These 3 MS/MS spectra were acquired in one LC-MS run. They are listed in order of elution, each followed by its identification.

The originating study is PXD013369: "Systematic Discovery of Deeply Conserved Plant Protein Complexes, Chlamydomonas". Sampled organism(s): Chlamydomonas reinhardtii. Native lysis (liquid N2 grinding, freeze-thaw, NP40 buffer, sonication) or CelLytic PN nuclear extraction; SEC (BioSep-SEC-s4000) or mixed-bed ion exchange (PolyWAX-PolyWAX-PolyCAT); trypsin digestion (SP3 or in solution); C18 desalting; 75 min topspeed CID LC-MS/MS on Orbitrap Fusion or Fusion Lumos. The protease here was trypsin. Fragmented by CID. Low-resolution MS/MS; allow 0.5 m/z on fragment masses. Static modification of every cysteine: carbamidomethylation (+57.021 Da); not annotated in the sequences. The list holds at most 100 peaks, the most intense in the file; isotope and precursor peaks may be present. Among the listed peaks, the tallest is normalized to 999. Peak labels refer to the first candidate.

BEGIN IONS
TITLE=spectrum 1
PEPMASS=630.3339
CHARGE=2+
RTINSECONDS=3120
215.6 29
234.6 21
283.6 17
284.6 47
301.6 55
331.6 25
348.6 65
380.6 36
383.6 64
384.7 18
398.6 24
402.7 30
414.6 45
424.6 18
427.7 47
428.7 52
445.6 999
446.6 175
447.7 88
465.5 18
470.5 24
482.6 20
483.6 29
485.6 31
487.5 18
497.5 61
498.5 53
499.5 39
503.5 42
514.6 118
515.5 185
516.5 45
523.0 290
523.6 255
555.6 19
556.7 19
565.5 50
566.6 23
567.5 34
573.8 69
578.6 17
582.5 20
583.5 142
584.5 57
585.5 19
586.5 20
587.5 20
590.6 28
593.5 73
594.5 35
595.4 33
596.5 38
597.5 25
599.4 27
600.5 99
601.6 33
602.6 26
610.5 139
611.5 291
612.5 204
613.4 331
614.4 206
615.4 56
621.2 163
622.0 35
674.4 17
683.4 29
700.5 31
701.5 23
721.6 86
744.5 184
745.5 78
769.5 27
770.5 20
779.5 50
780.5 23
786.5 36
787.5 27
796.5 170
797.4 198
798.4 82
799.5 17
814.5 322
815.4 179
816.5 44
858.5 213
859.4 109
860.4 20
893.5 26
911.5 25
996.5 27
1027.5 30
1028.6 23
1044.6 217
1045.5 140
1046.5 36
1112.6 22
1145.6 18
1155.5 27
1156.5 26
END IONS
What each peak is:
y6 744.5
y7 +N 858.5
y8 +W 1044.6
y8++ 523.0
b4 515.5
b6 +IW 814.5
b7 +P 911.5
b9 +NS 1112.6
y5-H2O 613.4
y8-NH3 1027.5
b5-H2O 610.5
b6-H2O 796.5
b6-NH3 797.4
b7-H2O 893.5
a6 786.5
precursor-H2O++ 621.2
b4 13C 516.5
y6 13C 745.5
b6-NH3 13C 798.4
b6 13C 815.4
y7 13C 859.4
y8-NH3 13C 1028.6
y8 13C 1045.5
Best match: LTWNIWPNSK via the M+1 peak, 0.99
Mods: none; Formula: C60H87N15O15; Calculated monoisotopic mass: 1257.6506 Da; Species: Chlamydomonas reinhardtii

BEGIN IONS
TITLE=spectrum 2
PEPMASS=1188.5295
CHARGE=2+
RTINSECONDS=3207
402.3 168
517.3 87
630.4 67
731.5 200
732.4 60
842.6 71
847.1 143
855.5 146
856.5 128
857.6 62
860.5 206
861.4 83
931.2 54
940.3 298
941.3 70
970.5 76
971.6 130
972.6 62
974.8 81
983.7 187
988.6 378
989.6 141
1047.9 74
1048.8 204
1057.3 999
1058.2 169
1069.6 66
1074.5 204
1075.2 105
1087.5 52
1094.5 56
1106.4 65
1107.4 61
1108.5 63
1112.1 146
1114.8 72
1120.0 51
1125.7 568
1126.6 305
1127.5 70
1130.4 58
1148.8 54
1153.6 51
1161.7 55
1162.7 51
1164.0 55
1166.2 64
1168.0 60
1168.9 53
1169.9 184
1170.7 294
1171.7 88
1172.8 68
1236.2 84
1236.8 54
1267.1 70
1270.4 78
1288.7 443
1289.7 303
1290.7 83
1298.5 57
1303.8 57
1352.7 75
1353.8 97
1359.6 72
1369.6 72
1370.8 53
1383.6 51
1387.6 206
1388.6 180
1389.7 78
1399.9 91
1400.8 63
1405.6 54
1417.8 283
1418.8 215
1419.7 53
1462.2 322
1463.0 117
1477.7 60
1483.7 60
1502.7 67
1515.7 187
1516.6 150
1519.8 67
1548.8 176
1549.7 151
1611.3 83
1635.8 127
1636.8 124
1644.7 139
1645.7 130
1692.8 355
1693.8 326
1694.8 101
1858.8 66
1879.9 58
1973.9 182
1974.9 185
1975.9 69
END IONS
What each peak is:
y3 +NLR 402.3
y4 +D 517.3
y5 +L 630.4
y6 +T 731.5
y7 +E 860.5
y8 +Q 988.6
y9 +H 1125.7
y10 +Y 1288.7
y11 +E 1417.8
y12 +M 1548.8
y13 +S 1635.8
y14 +G 1692.8
y14++ 847.1
y16++ +SW 983.7
y17++ +F 1057.3
y18++ +D 1114.8
b9 1087.5
b11 +YH 1387.6
b12 +Q 1515.7
b13 +E 1644.7
b15 +TL 1858.8
b16 +D 1973.9
y7-H2O 842.6
y8-H2O 970.5
y8-NH3 971.6
y9-NH3 1108.5
b9-H2O 1069.6
b11-H2O 1369.6
a11 1359.6
y6 13C 732.4
y7 13C 861.4
y8-NH3 13C 972.6
y8 13C 989.6
y9 13C 1126.6
y10 13C 1289.7
b11-H2O 13C 1370.8
b11 13C 1388.6
y11 13C 1418.8
b12 13C 1516.6
y12 13C 1549.7
y13 13C 1636.8
b13 13C 1645.7
y14 13C 1693.8
b16 13C 1974.9
Best match: FDFSWGSMEYHQETLDNLR via the M+1 peak, 0.99
Mods: none; Formula: C106H147N27O34S; Calculated monoisotopic mass: 2374.0324 Da; Species: Chlamydomonas reinhardtii

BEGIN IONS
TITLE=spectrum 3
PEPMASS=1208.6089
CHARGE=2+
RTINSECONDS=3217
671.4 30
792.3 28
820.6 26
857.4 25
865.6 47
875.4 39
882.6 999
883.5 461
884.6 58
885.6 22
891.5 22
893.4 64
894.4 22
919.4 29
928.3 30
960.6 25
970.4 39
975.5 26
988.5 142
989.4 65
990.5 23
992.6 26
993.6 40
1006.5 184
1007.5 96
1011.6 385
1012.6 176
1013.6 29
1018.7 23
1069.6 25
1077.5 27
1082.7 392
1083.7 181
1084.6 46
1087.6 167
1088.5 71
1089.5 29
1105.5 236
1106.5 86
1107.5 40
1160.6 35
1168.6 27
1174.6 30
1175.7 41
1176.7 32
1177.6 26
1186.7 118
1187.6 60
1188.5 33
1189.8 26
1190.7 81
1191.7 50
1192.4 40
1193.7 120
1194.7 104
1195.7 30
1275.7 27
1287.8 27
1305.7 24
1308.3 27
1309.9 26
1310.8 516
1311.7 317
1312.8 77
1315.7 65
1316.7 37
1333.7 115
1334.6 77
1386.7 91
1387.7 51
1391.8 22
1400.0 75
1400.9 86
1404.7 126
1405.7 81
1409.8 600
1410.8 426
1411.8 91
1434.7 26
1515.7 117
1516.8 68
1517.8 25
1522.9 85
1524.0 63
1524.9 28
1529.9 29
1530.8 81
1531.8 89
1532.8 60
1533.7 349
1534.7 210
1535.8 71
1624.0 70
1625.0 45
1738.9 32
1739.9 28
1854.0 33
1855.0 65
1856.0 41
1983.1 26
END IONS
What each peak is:
y7 671.4
y9 +PN 882.6
y10 +E 1011.6
y11 +A 1082.7
y13 +VE 1310.8
y14 +V 1409.8
y15 +I 1522.9
y16 +T 1624.0
y17 +D 1738.9
y18 +D 1854.0
y19 +E 1983.1
b7 792.3
b8 +T 893.4
b9 +I 1006.5
b10 +V 1105.5
b12 +VE 1333.7
b13 +A 1404.7
b14 +E 1533.7
y9-NH3 865.6
y10-H2O 993.6
y12-H2O 1193.7
y14-H2O 1391.8
b8-H2O 875.4
b9-H2O 988.5
b10-H2O 1087.6
b11-H2O 1186.7
b12-H2O 1315.7
b13-H2O 1386.7
b14-H2O 1515.7
a10 1077.5
a12 1305.7
y9 13C 883.5
b8 13C 894.4
b9-H2O 13C 989.4
b9 13C 1007.5
y10 13C 1012.6
y11 13C 1083.7
b10 13C 1106.5
b11-H2O 13C 1187.6
y13 13C 1311.7
b12-H2O 13C 1316.7
b12 13C 1334.6
b13-H2O 13C 1387.7
b13 13C 1405.7
y14 13C 1410.8
b14-H2O 13C 1516.8
y15 13C 1524.0
b14 13C 1534.7
y16 13C 1625.0
y17 13C 1739.9
Best match: GEFVEDDTIVVEAEPNGGGLVLR via the M+1 peak, 0.99
Mods: none; Formula: C105H167N27O38; Calculated monoisotopic mass: 2414.1965 Da; Species: Chlamydomonas reinhardtii